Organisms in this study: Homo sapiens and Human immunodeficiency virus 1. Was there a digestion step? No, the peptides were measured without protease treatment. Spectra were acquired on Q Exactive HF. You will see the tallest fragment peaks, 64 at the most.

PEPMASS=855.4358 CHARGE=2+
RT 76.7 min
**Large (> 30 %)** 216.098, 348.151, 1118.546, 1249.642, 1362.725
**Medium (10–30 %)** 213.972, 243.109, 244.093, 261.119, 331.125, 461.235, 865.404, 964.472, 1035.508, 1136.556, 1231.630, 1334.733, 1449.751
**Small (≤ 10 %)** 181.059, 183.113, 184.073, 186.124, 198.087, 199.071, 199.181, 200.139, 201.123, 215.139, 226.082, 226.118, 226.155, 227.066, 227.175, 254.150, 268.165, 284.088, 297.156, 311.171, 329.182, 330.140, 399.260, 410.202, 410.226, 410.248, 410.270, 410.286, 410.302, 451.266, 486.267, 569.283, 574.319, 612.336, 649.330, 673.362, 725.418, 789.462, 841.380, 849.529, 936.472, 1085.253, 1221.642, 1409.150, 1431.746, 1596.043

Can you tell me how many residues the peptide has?
Residue count: 15.

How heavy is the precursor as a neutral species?
Computed: 1708.857 Da. Method: (m/z − 1.00728) × 2.

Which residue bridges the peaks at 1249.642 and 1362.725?
With a residue mass of 113.084, leucine or isoleucine (L/I) matches the gap of 113.083.

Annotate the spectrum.
261.119 is y2, 348.151 is y3, 461.235 is y4, 574.319 is y5, 486.267 is b4, 649.330 is b5, 865.404 is b7, 964.472 is b8, 1035.508 is b9, 1136.556 is b10, 1249.642 is b11, 1362.725 is b12, 1449.751 is b13, 243.109 is y2-H2O, 244.093 is y2-NH3, 330.140 is y3-H2O, 331.125 is y3-NH3, 1118.546 is b10-H2O, 1231.630 is b11-H2O, 1431.746 is b13-H2O, 936.472 is a8, 1221.642 is a11, 1334.733 is a12, 183.113 is int(IS-H2O), 198.087 is int(SQ-H2O), 199.181 is int(LI-CO), 201.123 is int(IS), 215.139 is int(TI), 216.098 is int(SQ), 227.175 is int(LI), 311.171 is int(ISQ-H2O), 329.182 is int(ISQ), 399.260 is int(ATLI)

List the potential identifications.
1) RDTIYSEVATLISQN: 99%

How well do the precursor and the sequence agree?
The calculated m/z equals 855.4389; accordingly, the error equals -3.6 ppm.

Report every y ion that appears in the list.
y2, y3, y4 and y5.